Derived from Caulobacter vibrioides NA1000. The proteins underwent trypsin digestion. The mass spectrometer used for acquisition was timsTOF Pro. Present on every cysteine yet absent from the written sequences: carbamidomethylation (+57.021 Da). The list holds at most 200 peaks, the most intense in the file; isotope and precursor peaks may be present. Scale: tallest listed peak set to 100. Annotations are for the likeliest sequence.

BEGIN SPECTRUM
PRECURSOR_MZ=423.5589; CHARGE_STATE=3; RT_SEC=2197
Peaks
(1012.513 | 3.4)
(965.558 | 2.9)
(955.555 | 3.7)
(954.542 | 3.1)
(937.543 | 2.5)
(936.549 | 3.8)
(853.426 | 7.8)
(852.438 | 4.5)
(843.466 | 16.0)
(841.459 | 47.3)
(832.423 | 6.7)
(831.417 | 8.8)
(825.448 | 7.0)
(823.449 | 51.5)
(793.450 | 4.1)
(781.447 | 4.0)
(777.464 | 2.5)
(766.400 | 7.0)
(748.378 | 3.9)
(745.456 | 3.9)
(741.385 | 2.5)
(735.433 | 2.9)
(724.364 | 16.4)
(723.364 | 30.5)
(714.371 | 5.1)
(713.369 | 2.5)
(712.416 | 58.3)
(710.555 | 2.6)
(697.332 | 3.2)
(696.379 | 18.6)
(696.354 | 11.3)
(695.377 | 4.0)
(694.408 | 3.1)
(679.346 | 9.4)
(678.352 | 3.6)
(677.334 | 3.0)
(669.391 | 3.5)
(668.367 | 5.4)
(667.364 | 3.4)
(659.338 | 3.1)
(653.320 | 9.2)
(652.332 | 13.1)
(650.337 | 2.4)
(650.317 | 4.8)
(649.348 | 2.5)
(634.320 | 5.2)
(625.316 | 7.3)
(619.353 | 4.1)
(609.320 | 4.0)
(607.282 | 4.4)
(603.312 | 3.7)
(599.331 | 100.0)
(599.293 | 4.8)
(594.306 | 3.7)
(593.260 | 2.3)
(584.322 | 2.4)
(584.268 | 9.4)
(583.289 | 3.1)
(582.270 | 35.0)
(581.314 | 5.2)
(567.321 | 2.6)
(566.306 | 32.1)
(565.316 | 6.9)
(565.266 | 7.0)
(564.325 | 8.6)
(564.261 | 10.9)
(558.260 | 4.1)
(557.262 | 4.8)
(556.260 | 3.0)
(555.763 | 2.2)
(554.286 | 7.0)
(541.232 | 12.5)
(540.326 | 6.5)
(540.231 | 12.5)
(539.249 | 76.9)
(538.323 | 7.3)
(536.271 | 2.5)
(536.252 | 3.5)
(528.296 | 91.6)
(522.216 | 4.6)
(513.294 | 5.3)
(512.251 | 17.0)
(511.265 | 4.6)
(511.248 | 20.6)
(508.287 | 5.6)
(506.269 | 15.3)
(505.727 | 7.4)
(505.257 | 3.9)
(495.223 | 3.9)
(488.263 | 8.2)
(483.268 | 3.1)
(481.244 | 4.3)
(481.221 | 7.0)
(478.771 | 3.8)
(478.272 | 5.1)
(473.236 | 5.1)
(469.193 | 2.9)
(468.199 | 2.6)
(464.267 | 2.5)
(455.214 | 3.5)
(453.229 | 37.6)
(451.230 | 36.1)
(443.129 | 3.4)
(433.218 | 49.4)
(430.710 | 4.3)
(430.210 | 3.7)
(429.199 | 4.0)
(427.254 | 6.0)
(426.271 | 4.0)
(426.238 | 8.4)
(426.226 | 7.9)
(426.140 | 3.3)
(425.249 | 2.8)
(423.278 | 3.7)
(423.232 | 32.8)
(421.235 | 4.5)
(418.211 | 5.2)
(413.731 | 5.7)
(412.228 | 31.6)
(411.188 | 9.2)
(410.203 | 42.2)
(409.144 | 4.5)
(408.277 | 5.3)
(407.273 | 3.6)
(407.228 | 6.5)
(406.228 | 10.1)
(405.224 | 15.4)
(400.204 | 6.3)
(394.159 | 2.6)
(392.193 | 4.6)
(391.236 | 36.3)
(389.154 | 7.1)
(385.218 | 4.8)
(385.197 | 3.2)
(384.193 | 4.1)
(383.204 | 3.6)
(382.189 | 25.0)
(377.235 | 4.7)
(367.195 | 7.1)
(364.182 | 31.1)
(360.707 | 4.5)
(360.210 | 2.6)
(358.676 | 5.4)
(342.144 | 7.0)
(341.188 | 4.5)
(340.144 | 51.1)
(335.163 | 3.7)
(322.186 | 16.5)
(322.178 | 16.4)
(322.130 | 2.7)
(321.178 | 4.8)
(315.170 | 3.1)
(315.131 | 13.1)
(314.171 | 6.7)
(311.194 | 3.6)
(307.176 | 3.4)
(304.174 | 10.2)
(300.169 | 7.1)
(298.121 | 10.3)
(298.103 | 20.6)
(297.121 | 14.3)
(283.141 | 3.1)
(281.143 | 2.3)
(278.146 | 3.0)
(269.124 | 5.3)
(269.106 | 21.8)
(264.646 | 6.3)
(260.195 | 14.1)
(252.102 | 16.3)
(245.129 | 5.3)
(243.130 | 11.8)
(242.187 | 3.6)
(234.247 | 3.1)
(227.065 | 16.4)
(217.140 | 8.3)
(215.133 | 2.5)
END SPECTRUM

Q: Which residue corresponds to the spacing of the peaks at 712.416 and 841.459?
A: The interval measures 129.043 and matches glutamate (E), residue mass 129.043.

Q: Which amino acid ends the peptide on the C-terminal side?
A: Residue: lysine (K).

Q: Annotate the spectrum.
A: 260.195 -> y2 +LK | 391.236 -> y3 +M | 528.296 -> y4 +H | 599.331 -> y5 +A | 300.169 -> y5 2+ | 712.416 -> y6 +L | 841.459 -> y7 +E | 421.235 -> y7 2+ | 954.542 -> y8 +L | 513.294 -> y9 2+ +A | 315.131 -> b3 +QDA | 557.262 -> b5 +LE | 741.385 -> b7 +LA | 242.187 -> y2-H2O | 511.265 -> y4-NH3 | 695.377 -> y6-NH3 | 823.449 -> y7-H2O | 412.228 -> y7-H2O 2+ | 936.549 -> y8-H2O | 227.065 -> b2-NH3 | 297.121 -> b3-H2O | 298.103 -> b3-NH3 | 410.203 -> b4-H2O | 411.188 -> b4-NH3 | 539.249 -> b5-H2O | 540.231 -> b5-NH3 | 652.332 -> b6-H2O | 653.320 -> b6-NH3 | 723.364 -> b7-H2O | 430.710 -> b8-H2O 2+ | 269.106 -> internal HM | 314.171 -> internal ALE | 322.186 -> internal LAH | 340.144 -> internal AHM | 382.189 -> internal HML | 427.254 -> internal ALEL | 429.199 -> internal DALE | 451.230 -> internal ELAH | 453.229 -> internal LAHM | 724.364 -> b7-H2O iso1

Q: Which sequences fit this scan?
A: QDALELAHMLK (99%)

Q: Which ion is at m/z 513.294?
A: What appears at m/z 513.294 is y9 2+, namely the last 9 residues (ALELAHMLK), charge 2+.

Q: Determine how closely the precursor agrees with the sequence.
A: The computed m/z is 423.5604; the error is therefore -3.6 ppm.

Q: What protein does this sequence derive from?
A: Methylglutaconyl-CoA hydratase (CCNA_02251, A0A0H3CA75), residues 100 to 110.